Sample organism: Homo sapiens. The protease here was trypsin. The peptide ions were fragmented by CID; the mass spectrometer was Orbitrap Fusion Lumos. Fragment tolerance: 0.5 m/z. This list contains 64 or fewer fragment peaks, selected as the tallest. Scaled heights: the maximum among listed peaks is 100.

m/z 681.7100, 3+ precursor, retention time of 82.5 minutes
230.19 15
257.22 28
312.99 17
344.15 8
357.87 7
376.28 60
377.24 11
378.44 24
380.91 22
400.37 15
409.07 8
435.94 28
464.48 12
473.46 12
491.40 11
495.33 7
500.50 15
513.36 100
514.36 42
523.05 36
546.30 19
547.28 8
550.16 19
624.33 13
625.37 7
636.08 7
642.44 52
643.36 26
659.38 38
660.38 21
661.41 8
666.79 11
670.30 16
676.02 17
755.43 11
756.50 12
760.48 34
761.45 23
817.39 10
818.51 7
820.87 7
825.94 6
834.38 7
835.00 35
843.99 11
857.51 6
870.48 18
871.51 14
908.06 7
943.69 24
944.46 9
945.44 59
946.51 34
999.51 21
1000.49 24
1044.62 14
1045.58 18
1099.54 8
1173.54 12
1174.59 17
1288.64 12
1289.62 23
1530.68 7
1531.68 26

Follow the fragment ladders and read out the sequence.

The precursor ion at m/z 681.7100 carries charge 3+, so its neutral mass is 2042.108 Da.

y ladder, starting at 19.018 for water plus a proton, read from the C-terminus:
y1 376.28: +357.26 = K(+229.16)
y2 513.36: +137.08 = H
y4 755.43: +242.07 = a gap that could be E + L/I, or N + Q
y5 870.48: +115.05 = D
y6 999.51: +129.03 = E
The gap from the last y ion to the whole peptide (MH+) is 1043.61, which corresponds to a gap of unknown composition

The b ions, taken from the N-terminus, build up from a proton (1.007):
b? 546.30: +545.29 = a gap that could be C(+57.02) + R, after taking off the terminal +229.16
b? 659.38: +113.08 = L/I
b? 760.48: +101.10 = T
b? 817.39: +56.91 = G
b? 945.44: +128.05 = Q
b? 1044.62: +99.18 = V
b? 1173.54: +128.92 = E
b? 1288.64: +115.10 = D
b? 1530.68: +242.04 = a gap that could be E + L/I, or N + Q
From the last b ion up to MH+ less water: 494.42 = a gap that could be H + K(+229.16)

The steps fix [545.29 Da]LTGQVED[242.04 Da]HK[TMT6plex], where a mass stands for residues that they leave open. Any L could be I.

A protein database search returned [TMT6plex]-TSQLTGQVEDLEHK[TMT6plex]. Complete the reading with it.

[TMT6plex]-TSQ weighs 545.301, for the gap of 545.29.
LE weighs 242.127, for the gap of 242.04.
Its calculated mass is 2042.105 Da, and the precursor gives 2042.108.

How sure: very high
What each peak is: 257.22 (y2^2); 376.28 (y1); 377.24 (y1 13C); 378.44 (y4^2); 380.91 (b5^2); 435.94 (y5^2); 464.48 (b7-H2O^2); 473.46 (b7^2); 495.33 (y2-H2O); 500.50 (y6^2); 513.36 (y2); 514.36 (y2 13C); 523.05 (b8^2); 546.30 (b3); 547.28 (b3 13C); 550.16 (y7^2); 624.33 (y3-H2O); 636.08 (b10-H2O^2); 642.44 (y3 or y9^2); 659.38 (b4); 660.38 (b4 13C); 676.02 (p-H2O^3); 755.43 (y4); 760.48 (b5); 817.39 (b6); 834.38 (b13^2); 870.48 (y5); 945.44 (b7); 946.51 (b7 13C); 999.51 (y6); 1044.62 (b8); 1173.54 (b9); 1288.64 (b10); 1530.68 (b12)